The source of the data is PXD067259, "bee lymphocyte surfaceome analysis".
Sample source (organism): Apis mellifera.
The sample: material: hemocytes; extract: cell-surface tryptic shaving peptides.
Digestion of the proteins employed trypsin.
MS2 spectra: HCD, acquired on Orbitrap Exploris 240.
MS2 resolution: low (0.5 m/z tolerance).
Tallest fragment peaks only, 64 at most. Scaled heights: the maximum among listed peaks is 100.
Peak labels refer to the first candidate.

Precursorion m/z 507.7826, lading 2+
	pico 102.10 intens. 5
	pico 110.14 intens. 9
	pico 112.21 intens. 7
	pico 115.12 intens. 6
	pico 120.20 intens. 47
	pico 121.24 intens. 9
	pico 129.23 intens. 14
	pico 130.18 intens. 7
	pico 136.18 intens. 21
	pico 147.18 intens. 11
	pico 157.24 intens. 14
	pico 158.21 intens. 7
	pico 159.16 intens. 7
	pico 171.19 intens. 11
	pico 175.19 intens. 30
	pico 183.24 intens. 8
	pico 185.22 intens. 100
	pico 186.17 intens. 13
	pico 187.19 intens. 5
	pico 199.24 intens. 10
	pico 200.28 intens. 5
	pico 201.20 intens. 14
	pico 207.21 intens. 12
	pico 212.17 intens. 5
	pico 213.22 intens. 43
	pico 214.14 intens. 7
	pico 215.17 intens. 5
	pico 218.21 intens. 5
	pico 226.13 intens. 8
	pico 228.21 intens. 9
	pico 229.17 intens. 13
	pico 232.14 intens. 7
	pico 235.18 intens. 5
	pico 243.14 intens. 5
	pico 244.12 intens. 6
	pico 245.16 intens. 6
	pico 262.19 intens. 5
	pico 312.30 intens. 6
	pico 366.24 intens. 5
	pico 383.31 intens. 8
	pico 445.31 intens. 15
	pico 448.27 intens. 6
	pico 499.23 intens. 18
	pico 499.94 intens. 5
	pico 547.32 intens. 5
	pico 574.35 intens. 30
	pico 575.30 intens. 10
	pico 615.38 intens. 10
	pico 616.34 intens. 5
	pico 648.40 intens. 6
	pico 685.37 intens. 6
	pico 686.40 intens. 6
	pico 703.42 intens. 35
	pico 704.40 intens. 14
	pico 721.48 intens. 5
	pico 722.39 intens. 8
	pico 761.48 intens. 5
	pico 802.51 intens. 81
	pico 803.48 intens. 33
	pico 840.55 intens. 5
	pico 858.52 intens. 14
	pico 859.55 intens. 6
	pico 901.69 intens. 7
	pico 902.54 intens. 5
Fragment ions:
175.19  y1 +R
232.14  y2 +G
445.31  y4 +NV
574.35  y5 +E
703.42  y6 +E
802.51  y7 +V
213.22  b2 +LV
312.30  b3 +V
840.55  b8
157.24  y1-H2O
685.37  y6-H2O
686.40  y6-NH3
185.22  a2
575.30  y5 iso1
704.40  y6 iso1
803.48  y7 iso1
Possible identities: {"LVVEENVGR": "99%"}
Precursor error: +0.1 ppm | Cleavages seen: 6 of 8 | Protein match: Protein sly1 homolog (410849, A0A7M7H2G3) | Order not shown by the fragments: L1-V2, N6-V7